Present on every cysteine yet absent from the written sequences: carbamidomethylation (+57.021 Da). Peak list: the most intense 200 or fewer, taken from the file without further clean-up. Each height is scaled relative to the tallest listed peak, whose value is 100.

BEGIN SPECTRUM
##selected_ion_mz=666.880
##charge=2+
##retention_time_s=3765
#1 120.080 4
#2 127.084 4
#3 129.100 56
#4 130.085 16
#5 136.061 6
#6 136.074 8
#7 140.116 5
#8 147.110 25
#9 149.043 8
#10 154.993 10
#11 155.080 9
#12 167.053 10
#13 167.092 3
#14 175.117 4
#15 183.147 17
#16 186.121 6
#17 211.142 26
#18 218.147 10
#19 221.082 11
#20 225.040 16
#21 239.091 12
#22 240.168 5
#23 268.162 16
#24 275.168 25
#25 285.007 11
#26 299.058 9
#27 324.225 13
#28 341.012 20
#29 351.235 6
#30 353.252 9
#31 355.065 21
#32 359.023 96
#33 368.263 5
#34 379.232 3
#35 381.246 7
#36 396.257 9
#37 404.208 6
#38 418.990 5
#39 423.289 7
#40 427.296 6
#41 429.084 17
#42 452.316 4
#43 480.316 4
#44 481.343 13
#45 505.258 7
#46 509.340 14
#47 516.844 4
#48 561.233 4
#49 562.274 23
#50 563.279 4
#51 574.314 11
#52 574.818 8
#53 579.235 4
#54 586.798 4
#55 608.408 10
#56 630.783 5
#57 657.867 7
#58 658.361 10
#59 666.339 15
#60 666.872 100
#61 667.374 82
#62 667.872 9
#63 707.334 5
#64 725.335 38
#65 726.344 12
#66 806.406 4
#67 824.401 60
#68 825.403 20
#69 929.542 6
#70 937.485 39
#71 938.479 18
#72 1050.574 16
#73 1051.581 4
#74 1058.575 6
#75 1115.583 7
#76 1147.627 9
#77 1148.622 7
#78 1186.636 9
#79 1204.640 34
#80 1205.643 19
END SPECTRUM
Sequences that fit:
  KGPLIVYGTEGAK (near certain)
PTMs: none | Chemical formula: C61H101N15O18 | Theoretical neutral mass: 1331.7449 Da | Share of listed intensity explained: 71% | Cleavages seen: 12 of 12 | Precursor neutral mass: 1331.745 Da | Residues the ladder does not order: none
Marked peaks: 127.084: GP-CO internal, 129.100: y1-H2O, 130.085: y1-NH3, 136.074: Imm-Y, 147.110: y1, 155.080: GP internal, 183.147: PL-CO internal, 186.121: b2, 211.142: PL internal, 218.147: y2, 268.162: GPL internal, 275.168: y3, 324.225: PLI internal, 368.263: a4, 379.232: b4-NH3, 381.246: GPLI internal, 396.257: b4, 404.208: y4, 423.289: PLIV internal, 481.343: a5, 505.258: y5, 509.340: b5, 562.274: y6, 563.279: y6 13C, 574.314: y11 2+, 574.818: y11 2+ 13C, 608.408: b6, 657.867: precursor-H2O 2+, 658.361: precursor-NH3 2+, 666.872: precursor 2+, 667.374: precursor 2+ 13C, 667.872: precursor 2+ 13C2, 707.334: y7-H2O, 725.335: y7, 726.344: y7 13C, 806.406: y8-H2O, 824.401: y8, 825.403: y8 13C, 929.542: b9, 937.485: y9, 1050.574: y10, 1051.581: y10 13C, 1058.575: b10, 1115.583: b11, 1147.627: y11, 1148.622: y11 13C, 1186.636: b12, 1204.640: y12, 1205.643: y12 13C

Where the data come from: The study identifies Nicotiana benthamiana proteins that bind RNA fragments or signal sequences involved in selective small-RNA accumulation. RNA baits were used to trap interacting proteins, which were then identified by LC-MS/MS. Recorded for this sample: organism: Nicotiana benthamiana. The peptides result from digestion with trypsin. Setup: Orbitrap Exploris 480, HCD.